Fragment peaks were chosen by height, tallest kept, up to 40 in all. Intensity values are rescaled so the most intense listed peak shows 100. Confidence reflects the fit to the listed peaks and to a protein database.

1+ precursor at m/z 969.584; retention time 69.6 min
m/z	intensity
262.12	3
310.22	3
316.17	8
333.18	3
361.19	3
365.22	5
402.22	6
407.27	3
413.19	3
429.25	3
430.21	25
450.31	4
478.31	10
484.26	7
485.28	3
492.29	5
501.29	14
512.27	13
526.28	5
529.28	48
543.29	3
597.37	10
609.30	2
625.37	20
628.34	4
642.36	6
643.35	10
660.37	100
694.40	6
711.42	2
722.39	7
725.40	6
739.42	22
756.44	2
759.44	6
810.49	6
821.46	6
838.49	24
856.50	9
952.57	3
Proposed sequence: LPVPAFNVI
Confidence: confident, 99%
Theoretical neutral mass: 968.5695 Da
Share of listed intensity explained: 77%
Cleavages seen: 8 of 8
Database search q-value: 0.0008
Stretches of unproven order: none
Explained peaks: 262.12 [internal FN]; 310.22 [b3]; 316.17 [internal PAF]; 361.19 [internal FNV]; 365.22 [internal PVPA]; 407.27 [b4]; 430.21 [internal PAFN]; 450.31 [a5]; 478.31 [b5]; 492.29 [y4]; 529.28 [internal PAFNV]; 625.37 [b6]; 643.35 [y6-NH3]; 660.37 [y6]; 711.42 [a7]; 722.39 [b7-NH3]; 739.42 [b7]; 759.44 [y7]; 810.49 [a8]; 821.46 [b8-NH3]; 838.49 [b8]; 856.50 [y8]

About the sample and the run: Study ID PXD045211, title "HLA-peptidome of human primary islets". The sample derives from Homo sapiens. Sample conditions: material: pancreatic islets; clinical group: non-diabetic donor; treatment: none (untreated); extract: HLA class I-bound peptides (W6/32 immunoprecipitation). No protease step here; the peptides were measured undigested. Spectra from timsTOF SCP.